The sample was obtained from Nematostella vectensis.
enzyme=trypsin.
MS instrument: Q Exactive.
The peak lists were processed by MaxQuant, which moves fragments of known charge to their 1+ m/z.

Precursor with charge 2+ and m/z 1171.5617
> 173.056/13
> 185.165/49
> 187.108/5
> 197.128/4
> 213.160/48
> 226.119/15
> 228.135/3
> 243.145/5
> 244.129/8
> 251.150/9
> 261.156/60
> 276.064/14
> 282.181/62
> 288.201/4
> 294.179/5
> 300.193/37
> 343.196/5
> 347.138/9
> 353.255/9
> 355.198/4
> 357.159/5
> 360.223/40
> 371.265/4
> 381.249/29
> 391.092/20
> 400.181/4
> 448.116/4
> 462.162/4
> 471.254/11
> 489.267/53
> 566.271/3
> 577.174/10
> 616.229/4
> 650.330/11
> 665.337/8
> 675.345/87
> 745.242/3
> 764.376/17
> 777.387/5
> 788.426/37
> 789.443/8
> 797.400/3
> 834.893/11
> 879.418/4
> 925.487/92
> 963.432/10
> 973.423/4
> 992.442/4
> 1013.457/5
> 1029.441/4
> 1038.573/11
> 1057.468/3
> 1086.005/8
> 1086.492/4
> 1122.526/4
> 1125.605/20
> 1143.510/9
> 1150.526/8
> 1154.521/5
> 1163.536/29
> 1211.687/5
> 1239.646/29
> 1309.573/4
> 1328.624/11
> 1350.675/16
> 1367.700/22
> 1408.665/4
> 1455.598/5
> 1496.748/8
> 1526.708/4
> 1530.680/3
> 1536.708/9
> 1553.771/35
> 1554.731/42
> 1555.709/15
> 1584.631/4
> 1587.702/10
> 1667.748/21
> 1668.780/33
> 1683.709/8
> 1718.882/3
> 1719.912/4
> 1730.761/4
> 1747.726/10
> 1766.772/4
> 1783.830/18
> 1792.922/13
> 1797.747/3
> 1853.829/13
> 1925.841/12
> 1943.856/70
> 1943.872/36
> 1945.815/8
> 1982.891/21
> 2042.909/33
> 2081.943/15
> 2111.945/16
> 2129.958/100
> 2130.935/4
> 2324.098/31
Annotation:
  261.16 y2
  360.22 y3
  489.27 y4
  675.35 y5
  788.43 y6
  925.49 y7
  1038.57 y8
  1125.61 y9
  1239.65 y10
  1367.70 y11
  1496.75 y12
  1553.77 y13
  777.39 y13++
  1668.78 y14
  834.89 y14++
  1783.83 y15
  1943.86 y16
  2042.91 y17
  2129.96 y18
  213.16 b2
  300.19 b3
  1853.83 b16
  1982.89 b17
  2081.94 b18
  243.15 y2-H2O
  244.13 y2-NH3
  343.20 y3-NH3
  471.25 y4-H2O
  1350.68 y11-NH3
  1925.84 y16-H2O
  963.43 y16-H2O++
  1013.46 y17-NH3++
  2111.95 y18-H2O
  282.18 b3-H2O
  381.25 b4-H2O
  185.17 a2
  173.06 internal DG
  187.11 internal SV
  251.15 internal IH
  276.06 internal C[Carbamidomethyl]D
  347.14 internal SVC[Carbamidomethyl]
  391.09 internal C[Carbamidomethyl]DD
  462.16 internal SVC[Carbamidomethyl]D
  566.27 internal HLWE
Putative IDs:
  VISVC[Carbamidomethyl]DDGEQNSIHLWEVNK: almost certain, 99%
Calculated mass: 2341.1009 Da; Matched intensity: 72%; Bond coverage: 17 of 19; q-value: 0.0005; Protein match: Lethal giant larvae homologue 2 domain-containing protein (NEMVEDRAFT_v1g85009, A7RKR7); Residues: 93-112; Order not shown by the fragments: V1-I2, N19-K20